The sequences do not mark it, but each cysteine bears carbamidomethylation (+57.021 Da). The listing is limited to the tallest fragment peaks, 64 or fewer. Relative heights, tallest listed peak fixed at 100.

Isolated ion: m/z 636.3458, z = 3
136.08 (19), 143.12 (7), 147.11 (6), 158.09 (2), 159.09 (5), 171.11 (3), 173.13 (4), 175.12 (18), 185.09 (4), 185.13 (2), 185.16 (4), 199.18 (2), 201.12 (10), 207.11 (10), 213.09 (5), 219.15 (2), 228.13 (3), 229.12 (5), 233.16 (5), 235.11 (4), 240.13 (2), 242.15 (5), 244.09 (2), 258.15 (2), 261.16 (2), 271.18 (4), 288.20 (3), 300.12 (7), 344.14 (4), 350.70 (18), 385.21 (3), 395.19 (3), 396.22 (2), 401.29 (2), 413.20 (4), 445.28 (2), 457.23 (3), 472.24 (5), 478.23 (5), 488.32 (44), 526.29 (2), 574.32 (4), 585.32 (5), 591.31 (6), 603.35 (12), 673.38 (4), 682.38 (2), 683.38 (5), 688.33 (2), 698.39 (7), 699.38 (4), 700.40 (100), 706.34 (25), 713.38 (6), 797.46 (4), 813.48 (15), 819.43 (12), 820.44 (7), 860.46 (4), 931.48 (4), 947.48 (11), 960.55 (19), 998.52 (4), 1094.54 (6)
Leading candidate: AYKDLDIQFLPDSIIR
Estimated probability: 99%
Mods: none; Molecular formula: C88H139N21O26; Precursor error: -2.3 ppm; Share of listed intensity explained: 79%; From protein: Ycf89 (ycf89, A0A6B9XSG1); Order not fixed by the main ion series: A1-Y2, K3-D4
Peak annotations: imm(Y) 136.08 | y1-NH3 158.09 | int. SI-CO 173.13 | y1 175.12 | int. PD-CO 185.09 | int. SI 201.12 | a2 207.11 | int. PD 213.09 | int. DL 229.12 | int. FL-CO 233.16 | b2 235.11 | int. IQ 242.15 | int. FL 261.16 | y2-NH3 271.18 | y2 288.20 | int. PDS 300.12 | int. DLD 344.14 | y6^2 350.70 | y3 401.29 | int. LPDS 413.20 | int. DLDI 457.23 | int. KDLD 472.24 | b4 478.23 | y4 488.32 | int. PDSII 526.29 | b5 591.31 | y5 603.35 | y6-H2O 682.38 | b6-H2O 688.33 | y6 700.40 | b6 706.34 | y7 813.48 | b7 819.43 | b8 947.48 | y8 960.55 | b9 1094.54

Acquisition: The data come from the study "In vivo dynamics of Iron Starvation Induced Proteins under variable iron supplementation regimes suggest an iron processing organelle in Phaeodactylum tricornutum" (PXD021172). In terms of species, the sample is from Phaeodactylum tricornutum. Sample details: material: cells. Proteins were proteolysed with trypsin. Source instrument: Q Exactive Plus.